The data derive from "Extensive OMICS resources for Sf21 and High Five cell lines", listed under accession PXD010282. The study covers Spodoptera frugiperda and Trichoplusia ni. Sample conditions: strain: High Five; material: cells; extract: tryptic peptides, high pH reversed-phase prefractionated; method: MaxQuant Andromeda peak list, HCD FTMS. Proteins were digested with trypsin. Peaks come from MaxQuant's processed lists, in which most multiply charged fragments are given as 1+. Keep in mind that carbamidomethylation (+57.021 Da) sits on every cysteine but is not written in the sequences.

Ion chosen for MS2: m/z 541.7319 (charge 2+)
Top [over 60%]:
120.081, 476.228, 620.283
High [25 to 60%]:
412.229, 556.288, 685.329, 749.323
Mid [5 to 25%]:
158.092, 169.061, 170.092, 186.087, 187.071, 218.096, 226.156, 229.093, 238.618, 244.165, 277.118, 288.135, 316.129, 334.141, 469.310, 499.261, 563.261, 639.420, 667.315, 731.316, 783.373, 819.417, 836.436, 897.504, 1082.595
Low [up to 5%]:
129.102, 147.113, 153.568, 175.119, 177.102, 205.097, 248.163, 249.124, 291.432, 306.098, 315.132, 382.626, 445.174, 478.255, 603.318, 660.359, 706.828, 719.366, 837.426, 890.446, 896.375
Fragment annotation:
mz,ion
120.08,imm. F
158.09,y1-NH3+
169.06,b2-H2O+
175.12,y1+
177.10,internal GF-CO
187.07,b2+
205.10,internal GF
249.12,internal FE-CO
277.12,internal FE
316.13,b3-H2O+
334.14,b3+
412.23,y4-CH4SO+
445.17,b4-H2O+
476.23,y4+
499.26,y5-CH4SO+
563.26,y5+
620.28,y6+
685.33,y7-CH4SO+
731.32,y7-H2O+
749.32,y7+
First choice: EGFEGSPGM[+15.9949]R
Probability: 0.99
Modifications: oxidation on M9; Elemental formula: C44H67N13O17S; Theoretical neutral mass: 1081.4499 Da; Mass error: -0.6 ppm; Share of listed intensity explained: 62%; Cleavages seen: 6 of 9; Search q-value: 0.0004; Protein match: Collagen alpha-1(IV) chain (LOC113501211, A0A7E5WD26); Precursor neutral mass: 1081.449 Da; Order taken from the database: E1-G2, P7-M9